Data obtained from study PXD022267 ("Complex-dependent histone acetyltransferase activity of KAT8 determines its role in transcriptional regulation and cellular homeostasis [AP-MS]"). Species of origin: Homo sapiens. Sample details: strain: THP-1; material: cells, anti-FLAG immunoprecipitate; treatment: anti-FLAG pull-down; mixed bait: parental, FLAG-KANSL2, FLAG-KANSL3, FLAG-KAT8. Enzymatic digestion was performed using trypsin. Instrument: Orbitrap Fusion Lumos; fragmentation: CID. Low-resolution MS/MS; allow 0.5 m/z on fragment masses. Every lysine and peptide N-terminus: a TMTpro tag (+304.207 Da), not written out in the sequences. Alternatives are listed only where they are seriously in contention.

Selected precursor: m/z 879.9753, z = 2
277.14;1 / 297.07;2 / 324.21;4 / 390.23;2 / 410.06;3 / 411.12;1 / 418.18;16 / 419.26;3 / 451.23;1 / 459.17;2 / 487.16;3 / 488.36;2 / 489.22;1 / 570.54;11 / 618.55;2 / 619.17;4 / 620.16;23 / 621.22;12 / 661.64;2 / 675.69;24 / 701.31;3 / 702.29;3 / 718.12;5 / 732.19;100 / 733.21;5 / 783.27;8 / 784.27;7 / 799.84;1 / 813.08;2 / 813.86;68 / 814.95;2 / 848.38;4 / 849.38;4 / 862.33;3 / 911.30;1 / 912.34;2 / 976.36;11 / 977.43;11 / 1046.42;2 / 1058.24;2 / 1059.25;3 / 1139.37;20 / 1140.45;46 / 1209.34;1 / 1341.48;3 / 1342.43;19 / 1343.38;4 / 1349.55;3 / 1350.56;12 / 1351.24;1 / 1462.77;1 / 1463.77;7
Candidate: IPWFQYPIIYD (0.99)
Modifications: only the fixed ones; Elemental formula: C83[13C]7H124N14[15N]2O20; Precursor error: +0.4 ppm; Explained intensity: 24%; Species: Homo sapiens; Precursor neutral mass: 1757.936 Da
What each peak is: 297.07 = y2, 390.23 = a1, 410.06 = y3, 418.18 = b1, 419.26 = b1+i, 487.16 = a2, 620.16 = y5, 621.22 = y5+i, 701.31 = b3, 783.27 = y6, 848.38 = b4, 976.36 = b5, 1139.37 = b6, 1341.48 = y10, 1349.55 = b8, 1462.77 = b9